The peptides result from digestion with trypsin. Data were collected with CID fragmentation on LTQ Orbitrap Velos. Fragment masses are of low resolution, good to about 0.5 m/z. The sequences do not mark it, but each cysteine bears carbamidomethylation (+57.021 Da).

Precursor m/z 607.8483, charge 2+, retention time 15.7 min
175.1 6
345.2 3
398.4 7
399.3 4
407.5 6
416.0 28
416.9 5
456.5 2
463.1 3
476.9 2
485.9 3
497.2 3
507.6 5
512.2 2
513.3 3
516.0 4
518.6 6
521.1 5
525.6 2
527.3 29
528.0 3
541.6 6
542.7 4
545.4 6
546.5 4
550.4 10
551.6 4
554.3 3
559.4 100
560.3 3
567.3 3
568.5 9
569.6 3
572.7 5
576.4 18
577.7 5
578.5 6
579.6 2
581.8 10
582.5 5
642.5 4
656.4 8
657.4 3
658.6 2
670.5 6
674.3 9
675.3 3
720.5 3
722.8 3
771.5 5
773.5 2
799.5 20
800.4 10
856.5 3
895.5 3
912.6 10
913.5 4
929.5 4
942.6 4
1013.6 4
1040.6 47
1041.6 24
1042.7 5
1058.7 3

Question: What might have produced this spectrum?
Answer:
* IAAEREEIKR (very strong)

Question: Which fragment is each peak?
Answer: 175.1: y1, 398.4: y3-H2O, 416.0: y6++, 527.3: y4-H2O, 545.4: y4, 656.4: y5-H2O, 670.5: b6, 674.3: y5, 675.3: y5 13C, 799.5: b7, 800.4: b7 13C, 895.5: b8-NH3, 912.6: b8, 913.5: b8 13C, 942.6: y7-NH3, 1013.6: y8-NH3, 1040.6: b9, 1041.6: b9 13C

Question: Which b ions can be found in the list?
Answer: b6, b7, b8 and b9.

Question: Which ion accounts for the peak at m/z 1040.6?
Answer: m/z 1040.6 is assigned as b9, that is, the first 9 residues (IAAEREEIK), charge 1+.

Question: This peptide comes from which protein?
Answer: Paraflagellar rod protein PR5 (O81157), residues 107 to 116.

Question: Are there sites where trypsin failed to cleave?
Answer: 2 missed, following R5 and K9.